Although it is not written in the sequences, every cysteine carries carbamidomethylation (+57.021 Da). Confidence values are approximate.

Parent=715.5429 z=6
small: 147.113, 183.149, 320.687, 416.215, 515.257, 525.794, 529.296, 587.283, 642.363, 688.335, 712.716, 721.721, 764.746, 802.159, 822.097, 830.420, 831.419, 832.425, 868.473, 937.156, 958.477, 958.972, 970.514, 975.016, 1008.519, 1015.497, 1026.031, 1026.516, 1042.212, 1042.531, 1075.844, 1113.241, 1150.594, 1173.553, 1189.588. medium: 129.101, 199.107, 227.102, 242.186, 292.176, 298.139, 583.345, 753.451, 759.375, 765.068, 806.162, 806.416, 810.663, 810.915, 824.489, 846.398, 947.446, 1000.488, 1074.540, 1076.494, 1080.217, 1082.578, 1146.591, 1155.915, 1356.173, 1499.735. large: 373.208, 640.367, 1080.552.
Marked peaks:
| m/z | ion |
|---|---|
| 147.113 | y1 |
| 373.208 | y3 |
| 583.345 | y5 |
| 292.176 | y5(2+) |
| 640.367 | y6 |
| 320.687 | y6(2+) |
| 753.451 | y7 |
| 824.489 | y8 |
| 525.794 | y10(2+) |
| 242.186 | b2 |
| 529.296 | b5 |
| 868.473 | b8 |
| 975.016 | b18(2+) |
| 721.721 | b20(3+) |
| 1080.217 | b30(3+) |
| 129.101 | y1-H2O |
| 1080.552 | b10-H2O |
| 199.107 | PE-CO internal |
| 227.102 | PE internal |
| 298.139 | EAP internal |
| 416.215 | KSEA internal |
Peptide matches: {"LKSEAPLEETGKPKPEVDTLETSATRVDTDPEALGPLPEK": "good, 90%"}
Modifications: none; Calculated mass: 4287.2010 Da; Matched intensity: 56%; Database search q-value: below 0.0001; Source protein: RRM domain-containing protein (TGME49_230160, S8GKG7); Species: Toxoplasma gondii

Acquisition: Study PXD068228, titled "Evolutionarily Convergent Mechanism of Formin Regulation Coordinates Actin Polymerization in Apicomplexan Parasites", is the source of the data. Organism: Toxoplasma gondii ME49. The study asks how formin 1 (FRM1) in Toxoplasma gondii is positioned at the parasite apex and regulated during the switch from intracellular replication to motility. Proteins bound to beads, likely co-purifying with FRM1, were identified by mass spectrometry; this revealed a complex with a protein methyltransferase. Experimental condition: strain: ME49; extract: in-gel tryptic digest. Protease for the digest: trypsin. Spectra from Orbitrap Eclipse.